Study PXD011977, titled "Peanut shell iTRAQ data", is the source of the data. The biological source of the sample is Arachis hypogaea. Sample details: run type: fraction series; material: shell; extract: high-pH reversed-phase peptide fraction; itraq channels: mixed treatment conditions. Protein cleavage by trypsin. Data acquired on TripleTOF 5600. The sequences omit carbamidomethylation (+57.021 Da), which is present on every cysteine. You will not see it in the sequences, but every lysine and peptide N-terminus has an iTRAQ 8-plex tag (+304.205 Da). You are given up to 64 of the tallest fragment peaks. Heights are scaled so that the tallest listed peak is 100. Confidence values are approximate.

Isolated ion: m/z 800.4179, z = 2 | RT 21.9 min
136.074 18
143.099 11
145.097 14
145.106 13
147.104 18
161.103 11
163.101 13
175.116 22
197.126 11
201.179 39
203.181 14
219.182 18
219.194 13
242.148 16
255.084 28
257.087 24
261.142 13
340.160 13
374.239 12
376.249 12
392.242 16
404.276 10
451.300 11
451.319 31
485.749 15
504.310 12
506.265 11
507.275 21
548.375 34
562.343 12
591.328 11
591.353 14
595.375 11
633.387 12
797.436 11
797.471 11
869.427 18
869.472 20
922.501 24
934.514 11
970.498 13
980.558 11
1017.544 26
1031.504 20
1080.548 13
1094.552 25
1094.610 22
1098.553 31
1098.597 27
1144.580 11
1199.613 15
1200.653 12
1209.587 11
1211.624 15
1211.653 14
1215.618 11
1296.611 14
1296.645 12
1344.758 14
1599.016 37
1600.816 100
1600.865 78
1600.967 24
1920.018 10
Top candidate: AGASYDTQIQLE (0.90)
Monoisotopic mass: 1598.8095 Da
Share of listed intensity explained: 11%
Cleavages seen: 6 of 11
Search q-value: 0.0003
From protein: Expansin-like B8 (Ahy_Scaffold1g107067, A0A444WUE6)
Protein positions: 239-250
Species: Arachis hypogaea
Precursor neutral mass: 1598.821 Da
Stretches of unproven order: G2-A3, S4-D6, T7-Q8, L11-E12
What each peak is:
136.074 18 immonium Y
143.099 11 ?
145.097 14 ?
145.106 13 ?
147.104 18 ?
161.103 11 ?
163.101 13 ?
175.116 22 ?
197.126 11 ?
201.179 39 ?
203.181 14 ?
219.182 18 ?
219.194 13 ?
242.148 16 ?
255.084 28 ?
257.087 24 ?
261.142 13 y2
340.160 13 ?
374.239 12 ?
376.249 12 b1
392.242 16 ?
404.276 10 ?
451.300 11 ?
451.319 31 ?
485.749 15 ?
504.310 12 b3
506.265 11 ?
507.275 21 ?
548.375 34 ?
562.343 12 ?
591.328 11 ?
591.353 14 ?
595.375 11 ?
633.387 12 ?
797.436 11 ?
797.471 11 ?
869.427 18 b6
869.472 20 ?
922.501 24 ?
934.514 11 ?
970.498 13 ?
980.558 11 ?
1017.544 26 ?
1031.504 20 ?
1080.548 13 b8-18
1094.552 25 ?
1094.610 22 ?
1098.553 31 b8
1098.597 27 ?
1144.580 11 ?
1199.613 15 ?
1200.653 12 ?
1209.587 11 ?
1211.624 15 b9
1211.653 14 ?
1215.618 11 ?
1296.611 14 ?
1296.645 12 ?
1344.758 14 ?
1599.016 37 ?
1600.816 100 ?
1600.865 78 ?
1600.967 24 ?
1920.018 10 ?